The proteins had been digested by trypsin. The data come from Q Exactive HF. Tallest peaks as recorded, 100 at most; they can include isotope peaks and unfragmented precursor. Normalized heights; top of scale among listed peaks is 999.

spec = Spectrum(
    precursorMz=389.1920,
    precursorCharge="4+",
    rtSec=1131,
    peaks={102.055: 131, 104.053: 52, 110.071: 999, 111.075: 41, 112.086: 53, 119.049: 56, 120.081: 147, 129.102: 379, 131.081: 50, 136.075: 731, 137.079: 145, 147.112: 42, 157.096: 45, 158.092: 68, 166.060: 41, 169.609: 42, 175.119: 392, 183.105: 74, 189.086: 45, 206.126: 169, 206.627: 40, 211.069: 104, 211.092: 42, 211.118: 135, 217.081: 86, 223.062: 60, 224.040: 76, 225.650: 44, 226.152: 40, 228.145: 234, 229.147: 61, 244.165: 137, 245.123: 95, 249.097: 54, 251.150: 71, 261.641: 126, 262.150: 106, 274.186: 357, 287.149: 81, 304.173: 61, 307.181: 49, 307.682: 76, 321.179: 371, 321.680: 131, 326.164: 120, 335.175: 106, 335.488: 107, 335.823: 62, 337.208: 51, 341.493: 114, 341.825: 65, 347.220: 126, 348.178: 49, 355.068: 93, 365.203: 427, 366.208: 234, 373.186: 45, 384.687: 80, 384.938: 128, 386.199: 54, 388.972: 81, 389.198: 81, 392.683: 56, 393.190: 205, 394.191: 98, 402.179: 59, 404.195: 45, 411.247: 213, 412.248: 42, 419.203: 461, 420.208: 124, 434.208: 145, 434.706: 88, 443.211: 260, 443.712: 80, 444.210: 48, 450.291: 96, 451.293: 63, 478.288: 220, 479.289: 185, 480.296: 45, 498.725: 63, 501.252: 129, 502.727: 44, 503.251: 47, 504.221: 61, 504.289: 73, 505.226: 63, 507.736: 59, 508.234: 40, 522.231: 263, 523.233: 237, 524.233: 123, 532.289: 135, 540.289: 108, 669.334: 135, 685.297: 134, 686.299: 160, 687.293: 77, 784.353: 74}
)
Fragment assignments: [(175.119, "y1 +R"), (274.186, "y2 +V"), (411.247, "y3 +H"), (206.126, "y3++"), (540.289, "y4 +E"), (784.353, "y6 +DE"), (392.683, "y6++"), (341.493, "y8+++ +HT"), (304.173, "b2 +FR"), (419.203, "b3 +D"), (532.289, "b4 +L"), (669.334, "b5 +H"), (335.175, "b5++"), (443.211, "b7++ +TD"), (507.736, "b8++ +E"), (158.092, "y1-NH3"), (261.641, "y4-H2O++"), (326.164, "y5-H2O++"), (502.727, "y8-H2O++"), (287.149, "b2-NH3"), (402.179, "b3-NH3"), (434.208, "b7-H2O++"), (498.725, "b8-H2O++"), (504.289, "a4"), (384.687, "prec-H2O++++"), (384.938, "prec-NH3++++"), (189.086, "internal-TD-CO"), (217.081, "internal-TD"), (251.150, "internal-LH"), (102.055, "imm E"), (110.071, "imm H"), (112.086, "imm R-NH3"), (120.081, "imm F"), (111.075, "imm H iso1"), (206.627, "y3++ iso1"), (341.825, "y8+++ iso1"), (412.248, "y3 iso1"), (420.208, "b3 iso1"), (443.712, "b7++ iso1"), (444.210, "b7++ iso2"), (508.234, "b8++ iso1")]
First choice: FRDLHTDEEHVR
Estimated confidence: secure, 99%
PTMs: none; Formula: C66H100N22O22; Calculated mass: 1552.7383 Da; Mass error: +0.4 ppm; Explained intensity: 44%; Bond coverage: 10 of 11; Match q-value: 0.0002; Residues whose order the peaks leave open: F1-R2
Likely also present: ARHLYEMSR [z=3] - b2 228.145, y2 262.150, b3 365.203, y3 393.190, b4 478.288, y4 522.231, y5 685.297